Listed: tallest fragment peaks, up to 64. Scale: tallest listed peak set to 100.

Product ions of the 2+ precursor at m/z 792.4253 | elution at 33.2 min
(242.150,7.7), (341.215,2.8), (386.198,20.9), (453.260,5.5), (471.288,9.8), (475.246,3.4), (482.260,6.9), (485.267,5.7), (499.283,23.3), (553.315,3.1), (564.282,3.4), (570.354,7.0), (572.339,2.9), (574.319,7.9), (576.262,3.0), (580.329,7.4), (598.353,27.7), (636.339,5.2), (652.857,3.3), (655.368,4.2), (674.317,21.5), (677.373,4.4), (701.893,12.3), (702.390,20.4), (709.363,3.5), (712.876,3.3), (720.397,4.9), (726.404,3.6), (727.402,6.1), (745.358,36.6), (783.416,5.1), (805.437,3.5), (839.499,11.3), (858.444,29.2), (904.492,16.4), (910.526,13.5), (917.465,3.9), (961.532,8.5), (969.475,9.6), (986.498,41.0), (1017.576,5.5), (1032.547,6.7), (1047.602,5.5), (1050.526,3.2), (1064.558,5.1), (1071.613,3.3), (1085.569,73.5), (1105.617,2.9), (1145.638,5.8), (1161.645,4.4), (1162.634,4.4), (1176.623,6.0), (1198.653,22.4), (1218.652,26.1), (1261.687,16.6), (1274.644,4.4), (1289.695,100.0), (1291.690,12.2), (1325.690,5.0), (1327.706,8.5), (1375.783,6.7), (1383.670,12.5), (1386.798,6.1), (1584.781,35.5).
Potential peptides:
#1 GSLQIVQIAHGGGALY (confident)
Modifications: none | Elemental formula: C71H114N20O21 | Monoisotopic mass: 1582.8467 Da | Mass error: -6.7 ppm | Bond coverage: 12 of 15 | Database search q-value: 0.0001 | Source protein: Copper acquisition factor BIM1-like domain-containing protein (PDIGIT_LOCUS4944, A0A9W4XNT1) | Protein positions: 137-152 | Taxon: Periconia digitata
What each peak is:
| m/z | ion |
|---|---|
| 242.150 | internal LQ |
| 341.215 | internal QIV |
| 386.198 | b4 |
| 471.288 | a5 |
| 482.260 | b5-NH3 |
| 499.283 | b5 |
| 570.354 | a6 |
| 598.353 | b6 |
| 636.339 | b14-H2O^2+ |
| 674.317 | y7 |
| 701.893 | b15^2+ |
| 702.390 | b15^2+ iso1 |
| 720.397 | y14^2+ |
| 726.404 | b7 |
| 745.358 | y8 |
| 783.416 | precursor-H2O^2+ |
| 839.499 | b8 |
| 858.444 | y9 |
| 910.526 | b9 |
| 969.475 | y10-NH3 |
| 986.498 | y10 |
| 1047.602 | b10 |
| 1085.569 | y11 |
| 1161.645 | b12 |
| 1198.653 | y12 |
| 1218.652 | b13 |
| 1261.687 | a14 |
| 1289.695 | b14 |

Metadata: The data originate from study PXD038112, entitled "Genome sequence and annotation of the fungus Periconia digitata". organism=Periconia digitata. Conditions of this sample: strain: Y3 (CNCM I-4278); material: mycelium. The peptides come from proteins digested with trypsin. Spectrometer: timsTOF Pro.